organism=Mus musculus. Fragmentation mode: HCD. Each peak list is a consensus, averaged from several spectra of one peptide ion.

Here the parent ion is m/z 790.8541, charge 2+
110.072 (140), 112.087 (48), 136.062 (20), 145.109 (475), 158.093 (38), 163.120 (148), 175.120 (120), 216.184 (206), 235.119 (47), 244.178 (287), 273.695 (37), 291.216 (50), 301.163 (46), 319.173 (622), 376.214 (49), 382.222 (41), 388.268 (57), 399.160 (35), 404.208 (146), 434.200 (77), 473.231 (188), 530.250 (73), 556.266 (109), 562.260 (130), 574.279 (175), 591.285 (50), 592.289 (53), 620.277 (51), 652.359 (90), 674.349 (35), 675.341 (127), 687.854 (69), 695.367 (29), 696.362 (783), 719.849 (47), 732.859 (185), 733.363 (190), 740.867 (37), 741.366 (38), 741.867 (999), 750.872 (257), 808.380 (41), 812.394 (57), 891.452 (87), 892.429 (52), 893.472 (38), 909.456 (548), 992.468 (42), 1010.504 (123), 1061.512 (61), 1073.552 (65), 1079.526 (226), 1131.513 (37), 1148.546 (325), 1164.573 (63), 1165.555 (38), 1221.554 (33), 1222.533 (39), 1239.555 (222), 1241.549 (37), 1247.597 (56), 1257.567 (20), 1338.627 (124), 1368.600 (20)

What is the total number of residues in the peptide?
Its length is 12 residues.

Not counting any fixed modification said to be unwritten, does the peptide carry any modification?
Yes, report an iTRAQ 4-plex tag on the N-terminus, carbamidomethylation on C2 and phosphorylation on S3.

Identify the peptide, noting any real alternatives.
(+144.10)-VC(+57.02)S(+79.97)TPHIQDGSR
Assignment confidence: strong, 95%

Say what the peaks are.
parent-H3PO4^2+ at 741.867, y3 at 319.173, y8 at 909.456, whole tag at 145.109, b1 at 244.178, y10-H3PO4 at 1079.526, y11-H3PO4 at 1239.555, a1 at 216.184, b3-H3PO4 at 473.231, b2 at 404.208, imm H at 110.072, y5 at 562.260, y6 at 675.341, y9 at 1010.504, y1 at 175.120, y8-H2O at 891.452, y4 at 434.200, y8-NH3 at 892.429, y11-H3PO4^2+ at 620.277, internal PHIQD at 591.285, a2 at 376.214, imm R-NH3 at 112.087, internal PH at 235.119, y3-H2O at 301.163, y1-NH3 at 158.093

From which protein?
Rho GTPase-activating protein 6 (Arhgap6, O54834), residues 822 to 833.

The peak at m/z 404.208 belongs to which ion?
m/z 404.208 is due to b2, that is, the first 2 residues (VC), charge 1+.

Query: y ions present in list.
y1, y3, y4, y5, y6, y8 and y9.